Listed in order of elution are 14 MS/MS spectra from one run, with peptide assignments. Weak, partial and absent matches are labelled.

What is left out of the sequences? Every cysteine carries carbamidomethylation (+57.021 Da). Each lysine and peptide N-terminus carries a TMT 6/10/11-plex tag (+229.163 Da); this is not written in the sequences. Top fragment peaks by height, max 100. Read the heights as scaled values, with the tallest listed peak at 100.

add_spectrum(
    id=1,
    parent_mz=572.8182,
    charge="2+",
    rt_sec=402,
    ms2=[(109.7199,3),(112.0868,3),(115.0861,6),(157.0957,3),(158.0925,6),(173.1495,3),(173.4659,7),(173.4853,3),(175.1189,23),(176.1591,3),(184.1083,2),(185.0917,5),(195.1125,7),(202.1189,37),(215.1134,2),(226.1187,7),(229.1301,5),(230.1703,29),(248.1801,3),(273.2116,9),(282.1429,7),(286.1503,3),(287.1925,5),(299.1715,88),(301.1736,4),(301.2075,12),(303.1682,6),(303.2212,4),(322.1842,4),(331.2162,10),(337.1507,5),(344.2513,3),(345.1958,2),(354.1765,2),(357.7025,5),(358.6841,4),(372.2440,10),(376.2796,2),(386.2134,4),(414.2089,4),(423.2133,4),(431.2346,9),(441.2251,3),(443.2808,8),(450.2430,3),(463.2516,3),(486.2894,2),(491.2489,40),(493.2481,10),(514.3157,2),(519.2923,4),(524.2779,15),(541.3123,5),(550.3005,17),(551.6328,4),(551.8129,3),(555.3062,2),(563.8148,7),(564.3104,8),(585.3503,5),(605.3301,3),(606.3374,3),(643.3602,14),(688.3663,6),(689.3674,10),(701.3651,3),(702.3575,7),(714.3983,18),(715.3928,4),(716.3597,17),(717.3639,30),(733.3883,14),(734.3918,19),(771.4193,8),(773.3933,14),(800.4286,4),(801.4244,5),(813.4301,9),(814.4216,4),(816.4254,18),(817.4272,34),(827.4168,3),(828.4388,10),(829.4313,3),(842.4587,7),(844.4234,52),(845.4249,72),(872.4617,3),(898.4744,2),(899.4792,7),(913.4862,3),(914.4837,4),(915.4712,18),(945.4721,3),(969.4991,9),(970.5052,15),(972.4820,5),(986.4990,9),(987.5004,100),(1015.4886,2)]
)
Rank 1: AAAEAANAAR, highly likely
PTMs: only the fixed ones | Bonds covered: 8 of 9
Interpreted peaks: imm(R-NH3) = 112.0868, y1-NH3 = 158.0925, y1 = 175.1189, y2-NH3 = 229.1301, whole tag = 230.1703, a1 = 273.2116, b1 = 301.2075, a2 = 344.2513, b2 = 372.2440, y4-NH3 = 414.2089, y4 = 431.2346, b3 = 443.2808, precursor-H2O 2+ = 563.8148, precursor-NH3 2+ = 564.3104, b5 = 643.3602, y7 = 702.3575, b6 = 714.3983, y8 = 773.3933, b7 = 828.4388, y9 = 844.4234, b8 = 899.4792, b9 = 970.5052

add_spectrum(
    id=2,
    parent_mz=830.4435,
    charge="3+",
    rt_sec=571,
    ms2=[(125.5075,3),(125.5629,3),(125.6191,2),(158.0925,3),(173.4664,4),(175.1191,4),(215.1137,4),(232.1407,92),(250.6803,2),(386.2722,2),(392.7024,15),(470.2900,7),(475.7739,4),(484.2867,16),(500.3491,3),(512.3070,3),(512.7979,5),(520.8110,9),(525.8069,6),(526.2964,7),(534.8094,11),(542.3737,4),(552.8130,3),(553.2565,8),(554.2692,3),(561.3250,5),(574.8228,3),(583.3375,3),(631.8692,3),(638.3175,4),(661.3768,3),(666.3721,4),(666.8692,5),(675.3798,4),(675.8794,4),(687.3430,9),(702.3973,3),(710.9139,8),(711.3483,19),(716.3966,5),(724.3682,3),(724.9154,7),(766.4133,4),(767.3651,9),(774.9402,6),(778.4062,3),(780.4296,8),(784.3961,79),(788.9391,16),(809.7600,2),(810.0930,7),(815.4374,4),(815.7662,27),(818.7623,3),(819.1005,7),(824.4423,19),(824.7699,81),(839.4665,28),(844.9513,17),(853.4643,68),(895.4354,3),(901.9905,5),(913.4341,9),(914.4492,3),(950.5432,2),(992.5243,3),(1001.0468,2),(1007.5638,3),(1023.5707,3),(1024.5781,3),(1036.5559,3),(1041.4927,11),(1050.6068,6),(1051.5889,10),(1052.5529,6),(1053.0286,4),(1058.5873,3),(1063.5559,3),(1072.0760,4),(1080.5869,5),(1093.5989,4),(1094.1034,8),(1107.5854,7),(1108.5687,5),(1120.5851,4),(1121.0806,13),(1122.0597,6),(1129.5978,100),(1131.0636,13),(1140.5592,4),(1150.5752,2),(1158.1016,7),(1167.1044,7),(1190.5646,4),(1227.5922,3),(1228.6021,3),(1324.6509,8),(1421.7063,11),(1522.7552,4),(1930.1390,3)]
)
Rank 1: RRPAQETPPSVQEPPTAADGR, almost certain
PTMs: only the fixed ones | Bonds covered: 16 of 20
Interpreted peaks: y1-NH3 = 158.0925, y1 = 175.1191, y2-NH3 = 215.1137, y2 = 232.1407, b1 = 386.2722, y8 2+ = 392.7024, b6-NH3 2+ = 475.7739, b6 2+ = 484.2867, b7-H2O 2+ = 525.8069, b7-NH3 2+ = 526.2964, b7 2+ = 534.8094, b2 = 542.3737, b8-NH3 2+ = 574.8228, b8 2+ = 583.3375, b9 2+ = 631.8692, int(PPSVQE) = 638.3175, b10-H2O 2+ = 666.3721, b10-NH3 2+ = 666.8692, b10 2+ = 675.3798, b10 2+ iso1 = 675.8794, y7 = 687.3430, y14 2+ = 711.3483, b11-NH3 2+ = 716.3966, b11 2+ = 724.9154, y8-NH3 = 767.3651, b12-NH3 2+ = 780.4296, y8 = 784.3961, b12 2+ = 788.9391, precursor-H2O 3+ = 824.4423, precursor-NH3 3+ = 824.7699, b13-NH3 2+ = 844.9513, b13 2+ = 853.4643, y9-H2O = 895.4354, b14 2+ = 901.9905, y9 = 913.4341, b6-NH3 = 950.5432, b16-NH3 2+ = 992.5243, b16 2+ = 1001.0468, b17 2+ = 1036.5559, y10 = 1041.4927, b7-H2O = 1050.6068, b7-NH3 = 1051.5889, b18-NH3 2+ = 1063.5559, b18 2+ = 1072.0760, b19-H2O 2+ = 1120.5851, b19-NH3 2+ = 1121.0806, b19 2+ = 1129.5978, y11 = 1140.5592, b20 2+ = 1158.1016, y12 = 1227.5922, y12 iso1 = 1228.6021, y13 = 1324.6509, y14 = 1421.7063, y15 = 1522.7552

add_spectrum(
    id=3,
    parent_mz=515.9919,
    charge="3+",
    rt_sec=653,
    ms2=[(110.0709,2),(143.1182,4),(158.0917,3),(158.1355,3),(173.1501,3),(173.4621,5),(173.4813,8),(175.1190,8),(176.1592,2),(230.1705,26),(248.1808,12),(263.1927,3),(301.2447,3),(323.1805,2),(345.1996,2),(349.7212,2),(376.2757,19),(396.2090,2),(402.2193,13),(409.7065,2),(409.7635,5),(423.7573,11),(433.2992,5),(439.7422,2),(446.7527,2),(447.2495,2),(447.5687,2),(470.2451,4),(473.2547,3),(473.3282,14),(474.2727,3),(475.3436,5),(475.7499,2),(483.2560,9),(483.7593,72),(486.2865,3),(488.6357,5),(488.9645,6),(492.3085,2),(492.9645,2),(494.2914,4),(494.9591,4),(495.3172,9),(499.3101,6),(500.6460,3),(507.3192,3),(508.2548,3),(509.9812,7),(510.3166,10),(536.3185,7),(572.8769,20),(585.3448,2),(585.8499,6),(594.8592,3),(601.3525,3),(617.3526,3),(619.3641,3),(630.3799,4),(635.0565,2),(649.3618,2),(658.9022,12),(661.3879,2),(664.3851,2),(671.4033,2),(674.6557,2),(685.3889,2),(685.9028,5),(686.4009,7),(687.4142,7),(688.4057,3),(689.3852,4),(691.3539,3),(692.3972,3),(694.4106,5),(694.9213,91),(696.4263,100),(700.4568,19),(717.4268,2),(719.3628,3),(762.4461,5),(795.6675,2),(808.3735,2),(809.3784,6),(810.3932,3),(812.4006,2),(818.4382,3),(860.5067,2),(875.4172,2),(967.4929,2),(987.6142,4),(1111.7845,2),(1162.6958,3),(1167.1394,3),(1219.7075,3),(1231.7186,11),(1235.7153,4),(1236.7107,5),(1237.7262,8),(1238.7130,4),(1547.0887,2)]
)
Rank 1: GDSKPQVK, about even
Interpreted peaks: whole tag = 230.1705, y1 = 376.2757, b2 = 402.2193, b4 2+ = 423.7573, y2 = 475.3436, precursor-H2O 3+ = 509.9812, precursor-NH3 3+ = 510.3166, b6 2+ = 536.3185, y6 2+ = 572.8769, b7 2+ = 585.8499, y4 = 700.4568

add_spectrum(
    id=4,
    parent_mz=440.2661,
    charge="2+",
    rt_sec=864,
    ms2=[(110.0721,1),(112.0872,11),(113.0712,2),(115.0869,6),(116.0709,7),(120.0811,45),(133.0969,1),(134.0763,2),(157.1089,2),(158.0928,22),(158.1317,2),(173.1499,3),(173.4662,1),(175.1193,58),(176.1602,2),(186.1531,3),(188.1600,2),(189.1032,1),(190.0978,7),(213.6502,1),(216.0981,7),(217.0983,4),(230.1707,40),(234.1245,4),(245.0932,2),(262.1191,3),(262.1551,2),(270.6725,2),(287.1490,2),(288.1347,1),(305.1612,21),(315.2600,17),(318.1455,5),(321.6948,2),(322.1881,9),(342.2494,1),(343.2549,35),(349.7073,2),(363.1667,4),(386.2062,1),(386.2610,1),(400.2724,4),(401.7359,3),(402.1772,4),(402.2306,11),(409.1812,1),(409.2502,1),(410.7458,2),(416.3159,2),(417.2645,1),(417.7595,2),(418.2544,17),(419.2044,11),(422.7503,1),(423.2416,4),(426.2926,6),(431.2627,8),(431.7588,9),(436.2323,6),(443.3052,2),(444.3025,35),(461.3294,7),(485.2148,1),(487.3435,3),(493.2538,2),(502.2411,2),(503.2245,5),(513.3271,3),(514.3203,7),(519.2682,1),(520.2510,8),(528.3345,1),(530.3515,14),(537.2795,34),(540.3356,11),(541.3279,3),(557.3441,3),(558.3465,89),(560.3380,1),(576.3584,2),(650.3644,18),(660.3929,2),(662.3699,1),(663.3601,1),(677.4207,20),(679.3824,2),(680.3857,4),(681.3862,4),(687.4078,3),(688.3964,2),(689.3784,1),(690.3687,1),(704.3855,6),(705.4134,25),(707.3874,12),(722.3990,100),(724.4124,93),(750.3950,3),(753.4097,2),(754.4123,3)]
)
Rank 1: no reliable match

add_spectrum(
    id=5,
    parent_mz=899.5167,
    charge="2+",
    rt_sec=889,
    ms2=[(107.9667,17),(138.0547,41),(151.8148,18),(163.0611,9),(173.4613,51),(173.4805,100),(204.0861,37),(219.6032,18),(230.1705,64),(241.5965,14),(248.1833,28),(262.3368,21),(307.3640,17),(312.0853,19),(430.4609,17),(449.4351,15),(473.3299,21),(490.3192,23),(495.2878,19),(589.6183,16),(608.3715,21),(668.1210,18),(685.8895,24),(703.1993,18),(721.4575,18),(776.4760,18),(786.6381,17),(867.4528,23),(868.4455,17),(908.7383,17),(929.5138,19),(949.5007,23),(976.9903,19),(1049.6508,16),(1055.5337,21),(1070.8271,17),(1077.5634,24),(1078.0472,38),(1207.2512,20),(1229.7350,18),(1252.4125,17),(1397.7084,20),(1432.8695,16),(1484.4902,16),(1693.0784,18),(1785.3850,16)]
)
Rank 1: HQLIGATVGSDNK, highly likely
PTMs: only the fixed ones | Bonds covered: 4 of 12
Interpreted peaks: whole tag = 230.1705, y2 = 490.3192, b2 = 495.2878, b3 = 608.3715, b4 = 721.4575, y9 = 1077.5634

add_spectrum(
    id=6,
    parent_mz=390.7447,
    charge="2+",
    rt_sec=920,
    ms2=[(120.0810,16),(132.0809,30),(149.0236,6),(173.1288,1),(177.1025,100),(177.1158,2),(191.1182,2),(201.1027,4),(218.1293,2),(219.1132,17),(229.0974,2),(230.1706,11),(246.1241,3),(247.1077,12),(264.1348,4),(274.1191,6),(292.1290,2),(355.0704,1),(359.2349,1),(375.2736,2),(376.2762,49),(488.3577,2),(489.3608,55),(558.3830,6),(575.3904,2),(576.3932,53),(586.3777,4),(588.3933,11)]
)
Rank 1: unknown

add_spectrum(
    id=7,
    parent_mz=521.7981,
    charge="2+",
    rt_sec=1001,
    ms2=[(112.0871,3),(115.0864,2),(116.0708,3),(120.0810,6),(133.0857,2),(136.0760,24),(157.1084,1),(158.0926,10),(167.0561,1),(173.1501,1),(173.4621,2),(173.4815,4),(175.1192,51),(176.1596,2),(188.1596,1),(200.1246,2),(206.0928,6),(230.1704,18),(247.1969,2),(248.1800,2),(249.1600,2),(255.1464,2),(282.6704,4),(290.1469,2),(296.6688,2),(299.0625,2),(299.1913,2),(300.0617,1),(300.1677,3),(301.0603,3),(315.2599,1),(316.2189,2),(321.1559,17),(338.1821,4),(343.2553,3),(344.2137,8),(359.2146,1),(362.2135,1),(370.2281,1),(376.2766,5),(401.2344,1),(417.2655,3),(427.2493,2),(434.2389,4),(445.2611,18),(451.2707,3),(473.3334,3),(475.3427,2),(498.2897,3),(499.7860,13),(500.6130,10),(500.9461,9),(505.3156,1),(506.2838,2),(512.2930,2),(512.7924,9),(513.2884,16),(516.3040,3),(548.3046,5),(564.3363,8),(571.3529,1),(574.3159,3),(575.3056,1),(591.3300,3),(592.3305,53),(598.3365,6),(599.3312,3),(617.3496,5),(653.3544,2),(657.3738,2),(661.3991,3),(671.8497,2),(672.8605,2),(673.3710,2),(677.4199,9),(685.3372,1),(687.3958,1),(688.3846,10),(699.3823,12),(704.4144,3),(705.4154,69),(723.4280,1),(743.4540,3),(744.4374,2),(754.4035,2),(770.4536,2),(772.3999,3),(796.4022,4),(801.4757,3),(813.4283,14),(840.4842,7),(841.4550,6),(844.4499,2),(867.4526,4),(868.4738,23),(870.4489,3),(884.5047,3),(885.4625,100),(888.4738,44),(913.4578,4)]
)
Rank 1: unknown

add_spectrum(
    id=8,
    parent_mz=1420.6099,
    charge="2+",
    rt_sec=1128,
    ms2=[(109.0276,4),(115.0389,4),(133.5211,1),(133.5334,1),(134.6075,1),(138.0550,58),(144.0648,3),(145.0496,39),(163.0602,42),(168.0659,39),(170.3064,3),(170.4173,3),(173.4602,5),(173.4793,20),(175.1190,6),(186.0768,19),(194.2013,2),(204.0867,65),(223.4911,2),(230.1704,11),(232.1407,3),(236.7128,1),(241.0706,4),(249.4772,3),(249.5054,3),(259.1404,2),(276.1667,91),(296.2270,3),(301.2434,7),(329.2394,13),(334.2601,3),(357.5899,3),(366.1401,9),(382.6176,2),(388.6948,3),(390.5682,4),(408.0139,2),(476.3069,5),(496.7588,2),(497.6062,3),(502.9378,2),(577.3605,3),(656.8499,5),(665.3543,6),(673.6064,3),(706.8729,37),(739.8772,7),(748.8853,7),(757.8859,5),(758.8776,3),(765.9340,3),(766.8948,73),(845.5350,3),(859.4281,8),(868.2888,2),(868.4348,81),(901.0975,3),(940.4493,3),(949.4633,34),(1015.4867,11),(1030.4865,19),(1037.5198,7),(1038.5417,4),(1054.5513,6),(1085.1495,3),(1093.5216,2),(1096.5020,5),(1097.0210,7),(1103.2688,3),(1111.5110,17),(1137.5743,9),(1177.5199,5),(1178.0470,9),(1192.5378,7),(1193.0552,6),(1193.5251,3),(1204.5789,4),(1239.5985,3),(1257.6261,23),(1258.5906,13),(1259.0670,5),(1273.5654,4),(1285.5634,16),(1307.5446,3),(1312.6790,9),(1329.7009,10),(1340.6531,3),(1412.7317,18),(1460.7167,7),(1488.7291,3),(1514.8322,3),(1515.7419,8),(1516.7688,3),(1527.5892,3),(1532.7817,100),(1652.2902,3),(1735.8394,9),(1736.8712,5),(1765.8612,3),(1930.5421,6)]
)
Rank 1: none found

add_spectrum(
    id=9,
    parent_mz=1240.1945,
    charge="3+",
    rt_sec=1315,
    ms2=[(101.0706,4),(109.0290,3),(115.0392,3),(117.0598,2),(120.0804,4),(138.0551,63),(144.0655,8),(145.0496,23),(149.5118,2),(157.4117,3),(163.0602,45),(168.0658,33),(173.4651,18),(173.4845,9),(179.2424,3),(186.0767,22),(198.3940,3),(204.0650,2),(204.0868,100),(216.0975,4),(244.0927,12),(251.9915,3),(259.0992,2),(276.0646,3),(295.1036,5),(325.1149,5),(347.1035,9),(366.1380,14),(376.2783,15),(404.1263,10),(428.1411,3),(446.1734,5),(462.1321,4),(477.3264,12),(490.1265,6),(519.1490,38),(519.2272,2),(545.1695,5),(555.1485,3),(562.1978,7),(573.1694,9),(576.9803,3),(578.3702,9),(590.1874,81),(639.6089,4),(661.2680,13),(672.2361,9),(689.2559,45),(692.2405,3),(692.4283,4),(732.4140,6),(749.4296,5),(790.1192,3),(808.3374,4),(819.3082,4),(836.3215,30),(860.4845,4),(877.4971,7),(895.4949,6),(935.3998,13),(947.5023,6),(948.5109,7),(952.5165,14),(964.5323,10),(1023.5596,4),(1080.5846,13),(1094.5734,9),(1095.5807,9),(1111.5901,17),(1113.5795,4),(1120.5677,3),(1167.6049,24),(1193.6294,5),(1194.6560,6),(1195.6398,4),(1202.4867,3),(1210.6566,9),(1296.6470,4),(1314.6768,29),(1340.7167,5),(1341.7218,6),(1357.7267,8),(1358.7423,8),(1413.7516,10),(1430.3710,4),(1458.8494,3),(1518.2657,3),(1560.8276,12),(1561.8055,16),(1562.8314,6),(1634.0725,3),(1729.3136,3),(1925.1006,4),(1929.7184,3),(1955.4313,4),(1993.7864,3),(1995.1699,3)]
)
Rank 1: no peptide assigned

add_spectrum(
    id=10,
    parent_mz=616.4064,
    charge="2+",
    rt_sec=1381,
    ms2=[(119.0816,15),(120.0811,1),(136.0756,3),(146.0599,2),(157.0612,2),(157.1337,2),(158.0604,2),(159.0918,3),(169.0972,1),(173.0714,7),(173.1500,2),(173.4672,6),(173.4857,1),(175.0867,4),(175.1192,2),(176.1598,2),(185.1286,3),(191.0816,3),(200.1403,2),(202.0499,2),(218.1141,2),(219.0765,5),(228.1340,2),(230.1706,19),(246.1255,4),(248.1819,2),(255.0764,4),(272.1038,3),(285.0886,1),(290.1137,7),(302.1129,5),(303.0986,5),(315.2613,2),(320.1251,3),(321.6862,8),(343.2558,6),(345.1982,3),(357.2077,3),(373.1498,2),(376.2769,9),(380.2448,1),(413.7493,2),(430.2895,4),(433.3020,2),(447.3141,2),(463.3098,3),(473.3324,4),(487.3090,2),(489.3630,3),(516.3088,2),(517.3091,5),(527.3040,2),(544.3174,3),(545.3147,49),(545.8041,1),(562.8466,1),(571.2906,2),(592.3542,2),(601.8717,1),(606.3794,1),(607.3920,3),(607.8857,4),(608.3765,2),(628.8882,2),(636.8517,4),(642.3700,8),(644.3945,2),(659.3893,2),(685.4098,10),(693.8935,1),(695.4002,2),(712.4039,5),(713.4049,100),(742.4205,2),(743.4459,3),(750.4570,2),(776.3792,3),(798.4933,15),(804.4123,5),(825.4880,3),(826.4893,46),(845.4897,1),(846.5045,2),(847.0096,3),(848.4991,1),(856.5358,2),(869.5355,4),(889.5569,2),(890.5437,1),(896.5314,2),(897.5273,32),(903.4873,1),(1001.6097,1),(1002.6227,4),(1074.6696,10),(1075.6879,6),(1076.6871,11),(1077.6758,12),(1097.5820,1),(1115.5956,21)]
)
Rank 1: no confident match

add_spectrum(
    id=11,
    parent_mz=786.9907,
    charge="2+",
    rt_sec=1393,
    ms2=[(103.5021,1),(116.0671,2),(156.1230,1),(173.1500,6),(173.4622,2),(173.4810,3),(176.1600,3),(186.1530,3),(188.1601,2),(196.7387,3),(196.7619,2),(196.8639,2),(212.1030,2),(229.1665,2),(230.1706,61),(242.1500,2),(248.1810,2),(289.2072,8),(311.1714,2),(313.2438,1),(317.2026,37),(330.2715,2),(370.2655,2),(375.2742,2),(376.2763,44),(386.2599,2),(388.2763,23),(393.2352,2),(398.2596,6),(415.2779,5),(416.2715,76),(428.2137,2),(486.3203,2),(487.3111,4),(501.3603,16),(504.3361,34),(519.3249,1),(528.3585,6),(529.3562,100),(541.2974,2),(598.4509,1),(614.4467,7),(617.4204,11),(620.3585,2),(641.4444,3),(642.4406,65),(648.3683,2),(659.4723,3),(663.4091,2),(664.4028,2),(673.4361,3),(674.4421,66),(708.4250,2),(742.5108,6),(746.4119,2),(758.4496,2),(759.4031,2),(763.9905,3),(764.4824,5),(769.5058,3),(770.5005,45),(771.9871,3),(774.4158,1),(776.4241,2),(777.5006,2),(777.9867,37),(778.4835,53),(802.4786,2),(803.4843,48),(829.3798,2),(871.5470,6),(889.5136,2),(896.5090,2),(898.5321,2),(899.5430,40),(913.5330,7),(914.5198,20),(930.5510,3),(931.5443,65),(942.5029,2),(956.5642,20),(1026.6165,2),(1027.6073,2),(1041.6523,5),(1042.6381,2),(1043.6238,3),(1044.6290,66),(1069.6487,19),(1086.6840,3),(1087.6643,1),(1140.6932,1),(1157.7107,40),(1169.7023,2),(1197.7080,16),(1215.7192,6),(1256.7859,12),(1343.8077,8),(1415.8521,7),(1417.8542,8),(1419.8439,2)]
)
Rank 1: SVIIQEGLQK, almost certain
PTMs: only the fixed ones | Bonds covered: 9 of 9
Interpreted peaks: whole tag = 230.1706, int(IQ) = 242.1500, a1 = 289.2072, b1 = 317.2026, y1 = 376.2763, a2 = 388.2763, b2-H2O = 398.2596, b2 = 416.2715, int(IQEG) = 428.2137, y2-NH3 = 487.3111, a3 = 501.3603, y2 = 504.3361, b3 = 529.3562, a4 = 614.4467, y3 = 617.4204, b4 = 642.4406, y4 = 674.4421, b5 = 770.5005, precursor-H2O 2+ = 777.9867, precursor-NH3 2+ = 778.4835, y5 = 803.4843, a6 = 871.5470, b6 = 899.5430, y6-H2O = 913.5330, y6-NH3 = 914.5198, y6 = 931.5443, b7 = 956.5642, y7-H2O = 1026.6165, y7-NH3 = 1027.6073, a8 = 1041.6523, y7 = 1044.6290, b8 = 1069.6487, y8-NH3 = 1140.6932, y8 = 1157.7107, b9 = 1197.7080, y9 = 1256.7859

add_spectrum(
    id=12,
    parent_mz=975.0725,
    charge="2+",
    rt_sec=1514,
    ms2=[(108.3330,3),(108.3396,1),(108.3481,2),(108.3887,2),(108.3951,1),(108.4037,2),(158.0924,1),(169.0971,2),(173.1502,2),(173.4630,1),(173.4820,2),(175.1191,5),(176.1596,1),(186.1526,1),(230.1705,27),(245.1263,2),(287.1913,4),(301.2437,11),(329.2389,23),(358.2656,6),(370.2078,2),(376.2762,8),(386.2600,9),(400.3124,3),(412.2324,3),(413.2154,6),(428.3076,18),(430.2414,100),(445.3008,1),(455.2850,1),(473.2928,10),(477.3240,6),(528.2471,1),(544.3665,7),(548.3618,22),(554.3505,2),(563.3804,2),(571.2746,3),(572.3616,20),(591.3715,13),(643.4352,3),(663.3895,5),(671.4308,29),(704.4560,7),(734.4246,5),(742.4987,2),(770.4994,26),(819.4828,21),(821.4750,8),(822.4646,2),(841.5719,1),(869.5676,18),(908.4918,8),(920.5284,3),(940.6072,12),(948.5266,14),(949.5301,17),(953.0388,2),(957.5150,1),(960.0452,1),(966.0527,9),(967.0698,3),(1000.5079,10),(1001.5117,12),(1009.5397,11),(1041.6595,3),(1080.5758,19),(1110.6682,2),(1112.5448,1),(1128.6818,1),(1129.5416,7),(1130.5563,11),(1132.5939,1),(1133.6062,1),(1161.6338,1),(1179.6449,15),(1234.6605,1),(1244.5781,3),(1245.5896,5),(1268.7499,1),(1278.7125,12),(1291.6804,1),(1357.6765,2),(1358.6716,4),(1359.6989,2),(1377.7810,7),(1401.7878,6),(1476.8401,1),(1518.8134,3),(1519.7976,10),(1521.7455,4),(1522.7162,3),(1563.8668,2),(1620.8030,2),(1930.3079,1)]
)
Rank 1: GVSVVVVATSSADATK, almost certain
PTMs: only the fixed ones | Bonds covered: 15 of 15
Interpreted peaks: whole tag = 230.1705, b1 = 287.1913, a2 = 358.2656, y1 = 376.2762, b2 = 386.2600, a3 = 445.3008, b3-H2O = 455.2850, b3 = 473.2928, y2 = 477.3240, a4 = 544.3665, y3 = 548.3618, b4-H2O = 554.3505, b4 = 572.3616, a5 = 643.4352, y4 = 663.3895, b5 = 671.4308, y5 = 734.4246, a6 = 742.4987, b6 = 770.4994, a7 = 841.5719, b7 = 869.5676, y7 = 908.4918, b8 = 940.6072, y8 = 1009.5397, b9 = 1041.6595, y9 = 1080.5758, b10-H2O = 1110.6682, b10 = 1128.6818, y10-H2O = 1161.6338, y10 = 1179.6449, b12-H2O = 1268.7499, y11 = 1278.7125, y12 = 1377.7810, b13 = 1401.7878, y13 = 1476.8401
Looks chimeric with: VVYLDEPSTGLDPASR [z=2] - y1 = 175.1191, b2 = 428.3076, y4 = 430.2414, b3 = 591.3715, b4 = 704.4560, b5 = 819.4828, b6 = 948.5266, y10 = 1000.5079, y12 = 1244.5781

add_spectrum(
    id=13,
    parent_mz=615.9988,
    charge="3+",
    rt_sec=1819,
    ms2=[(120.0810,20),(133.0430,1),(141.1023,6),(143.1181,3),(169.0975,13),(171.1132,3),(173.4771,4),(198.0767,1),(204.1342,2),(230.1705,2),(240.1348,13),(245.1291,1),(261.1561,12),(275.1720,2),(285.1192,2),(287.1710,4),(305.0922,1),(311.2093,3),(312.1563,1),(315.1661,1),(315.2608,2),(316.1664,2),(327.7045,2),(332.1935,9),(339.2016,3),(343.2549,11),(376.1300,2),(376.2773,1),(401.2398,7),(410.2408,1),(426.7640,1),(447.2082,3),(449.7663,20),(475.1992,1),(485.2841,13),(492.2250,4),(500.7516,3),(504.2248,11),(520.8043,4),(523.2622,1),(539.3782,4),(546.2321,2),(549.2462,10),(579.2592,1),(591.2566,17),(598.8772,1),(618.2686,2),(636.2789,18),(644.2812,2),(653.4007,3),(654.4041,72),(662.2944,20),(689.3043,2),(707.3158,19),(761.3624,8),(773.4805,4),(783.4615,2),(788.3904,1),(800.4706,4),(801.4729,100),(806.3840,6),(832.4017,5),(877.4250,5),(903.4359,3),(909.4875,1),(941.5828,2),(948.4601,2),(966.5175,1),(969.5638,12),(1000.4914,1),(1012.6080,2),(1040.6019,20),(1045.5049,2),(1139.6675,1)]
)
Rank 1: no confident match

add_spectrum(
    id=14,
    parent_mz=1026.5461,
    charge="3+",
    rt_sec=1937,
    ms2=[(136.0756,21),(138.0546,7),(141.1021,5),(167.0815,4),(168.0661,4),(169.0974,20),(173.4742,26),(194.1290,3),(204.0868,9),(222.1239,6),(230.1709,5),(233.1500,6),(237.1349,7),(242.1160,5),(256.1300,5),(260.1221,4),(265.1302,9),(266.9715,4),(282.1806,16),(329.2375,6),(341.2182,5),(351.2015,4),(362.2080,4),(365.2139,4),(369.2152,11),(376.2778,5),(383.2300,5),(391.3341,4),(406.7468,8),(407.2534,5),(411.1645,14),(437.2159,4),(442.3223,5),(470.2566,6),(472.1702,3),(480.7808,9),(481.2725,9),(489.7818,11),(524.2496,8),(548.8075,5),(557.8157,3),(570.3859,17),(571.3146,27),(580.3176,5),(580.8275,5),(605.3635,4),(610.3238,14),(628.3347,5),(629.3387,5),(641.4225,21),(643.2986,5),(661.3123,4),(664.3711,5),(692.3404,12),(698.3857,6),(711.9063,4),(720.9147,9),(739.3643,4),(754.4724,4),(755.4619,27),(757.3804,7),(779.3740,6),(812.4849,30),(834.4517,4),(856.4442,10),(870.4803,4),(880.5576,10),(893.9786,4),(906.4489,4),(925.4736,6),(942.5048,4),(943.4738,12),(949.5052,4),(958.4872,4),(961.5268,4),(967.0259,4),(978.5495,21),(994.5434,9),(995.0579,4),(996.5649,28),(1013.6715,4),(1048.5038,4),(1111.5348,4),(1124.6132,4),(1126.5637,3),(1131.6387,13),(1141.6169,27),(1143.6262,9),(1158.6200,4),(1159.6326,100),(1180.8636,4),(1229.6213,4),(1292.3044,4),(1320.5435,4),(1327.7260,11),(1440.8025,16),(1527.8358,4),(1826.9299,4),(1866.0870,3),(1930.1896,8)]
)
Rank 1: unknown

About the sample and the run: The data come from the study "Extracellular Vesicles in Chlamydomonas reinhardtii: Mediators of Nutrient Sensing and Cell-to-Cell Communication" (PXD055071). The sample is from Chlamydomonas reinhardtii. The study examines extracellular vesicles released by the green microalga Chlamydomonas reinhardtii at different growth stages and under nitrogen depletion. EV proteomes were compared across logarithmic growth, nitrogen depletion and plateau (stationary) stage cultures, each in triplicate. Sample details: material: extracellular vesicles from culture medium. The protease used was trypsin. Fragmentation: HCD; instrument: Orbitrap Fusion.